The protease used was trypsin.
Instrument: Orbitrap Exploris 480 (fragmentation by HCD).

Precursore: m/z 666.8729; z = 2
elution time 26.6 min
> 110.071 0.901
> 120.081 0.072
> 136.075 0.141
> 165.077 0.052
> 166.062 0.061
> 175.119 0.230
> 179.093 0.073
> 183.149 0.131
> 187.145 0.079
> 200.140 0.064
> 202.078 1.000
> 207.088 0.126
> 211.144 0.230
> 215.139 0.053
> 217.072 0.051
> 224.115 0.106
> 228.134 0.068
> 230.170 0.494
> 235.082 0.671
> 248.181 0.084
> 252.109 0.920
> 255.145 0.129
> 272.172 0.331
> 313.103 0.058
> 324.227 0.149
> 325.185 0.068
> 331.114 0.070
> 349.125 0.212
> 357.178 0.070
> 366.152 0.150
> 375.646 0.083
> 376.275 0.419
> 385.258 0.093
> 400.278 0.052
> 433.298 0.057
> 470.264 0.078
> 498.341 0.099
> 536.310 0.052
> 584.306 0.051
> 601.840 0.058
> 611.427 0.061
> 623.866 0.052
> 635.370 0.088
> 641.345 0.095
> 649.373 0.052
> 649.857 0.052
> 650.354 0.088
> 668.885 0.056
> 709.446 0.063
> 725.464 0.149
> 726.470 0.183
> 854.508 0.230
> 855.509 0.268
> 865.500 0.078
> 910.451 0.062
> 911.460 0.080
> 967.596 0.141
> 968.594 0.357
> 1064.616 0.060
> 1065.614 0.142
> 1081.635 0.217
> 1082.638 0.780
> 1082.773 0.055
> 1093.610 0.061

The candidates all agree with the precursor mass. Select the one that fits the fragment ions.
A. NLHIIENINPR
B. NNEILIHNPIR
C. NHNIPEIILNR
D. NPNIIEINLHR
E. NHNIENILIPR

Option E, NHNIENILIPR. b and y ions with a match: 3 for A, 3 for B, 6 for C, 1 for D and 11 for E.

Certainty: 0.99
Peak assignments: 252.109 -> b(2), 110.071 -> immonium H, 235.082 -> b(2)-NH3, 272.172 -> y(2), 211.144 -> IP internal, 175.119 -> y(1), 854.508 -> y(7), 1081.635 -> y(9), 349.125 -> b(3)-NH3, 366.152 -> b(3), 725.464 -> y(6), 324.227 -> LIP internal, 967.596 -> y(8), 183.149 -> IP-CO internal, 255.145 -> y(2)-NH3, 224.115 -> a(2), 498.341 -> y(4), 385.258 -> y(3), 470.264 -> IENI internal, 357.178 -> NIE internal, 228.134 -> NI internal, 200.140 -> NI-CO internal, 611.427 -> y(5), 1064.616 -> y(9)-NH3